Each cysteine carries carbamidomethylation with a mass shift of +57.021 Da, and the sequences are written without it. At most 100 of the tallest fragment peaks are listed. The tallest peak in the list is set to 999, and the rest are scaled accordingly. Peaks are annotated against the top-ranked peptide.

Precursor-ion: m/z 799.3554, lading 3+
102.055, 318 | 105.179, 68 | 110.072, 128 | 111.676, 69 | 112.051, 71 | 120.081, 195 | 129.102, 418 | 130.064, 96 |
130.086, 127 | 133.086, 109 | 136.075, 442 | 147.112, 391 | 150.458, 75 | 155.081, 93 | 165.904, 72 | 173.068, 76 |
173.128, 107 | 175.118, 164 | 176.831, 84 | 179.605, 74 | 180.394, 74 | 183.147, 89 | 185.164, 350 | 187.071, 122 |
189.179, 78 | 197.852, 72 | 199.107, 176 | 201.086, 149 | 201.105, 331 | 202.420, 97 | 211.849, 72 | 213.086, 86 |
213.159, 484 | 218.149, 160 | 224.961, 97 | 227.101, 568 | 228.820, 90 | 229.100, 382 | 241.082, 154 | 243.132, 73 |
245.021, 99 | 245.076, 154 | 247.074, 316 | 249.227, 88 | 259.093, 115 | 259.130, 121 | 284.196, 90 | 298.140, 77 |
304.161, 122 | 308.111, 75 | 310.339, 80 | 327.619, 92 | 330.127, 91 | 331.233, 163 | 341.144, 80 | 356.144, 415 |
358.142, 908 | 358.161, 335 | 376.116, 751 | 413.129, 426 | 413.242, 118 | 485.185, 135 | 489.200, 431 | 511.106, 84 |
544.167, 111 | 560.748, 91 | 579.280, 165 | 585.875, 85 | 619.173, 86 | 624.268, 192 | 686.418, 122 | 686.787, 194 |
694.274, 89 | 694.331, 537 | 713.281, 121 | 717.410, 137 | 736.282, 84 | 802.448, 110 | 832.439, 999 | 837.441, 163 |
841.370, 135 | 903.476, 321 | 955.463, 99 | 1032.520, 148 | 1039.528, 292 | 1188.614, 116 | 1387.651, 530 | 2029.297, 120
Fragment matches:
y1 +K 147.11
y2 +A 218.15
y3 +L 331.23
y7 717.41
y8 +N(+0.98) 832.44
y9 +A 903.48
y10 +E 1032.52
y13 +PEE 1387.65
y13²⁺ 694.33
b2 +MD 247.07
b3 +E 376.12
b4 +L 489.20
y1-H2O 129.10
y1-NH3 130.09
int EEA 330.13
int EPE 356.14
int PME 358.14
int DEL 358.16
int EPEE 485.19
int PMEPEE 713.28
E immonium 102.06
Y immonium 136.08
Proposed sequence: MDELYPMEPEEEAN(+0.98)GSEILAK
Probability: 0.99
Molecular formula: C102H158N22O40S2
Calculated monoisotopic mass: 2395.0447 Da
Precursor mass error: -0.1 ppm
Taxon: Homo sapiens
Order taken from the database: M1-D2, Y5-E8, P9-E11, G15-I18

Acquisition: The sample was sourced from Homo sapiens. Protease: trypsin. Fragment ions were generated by HCD.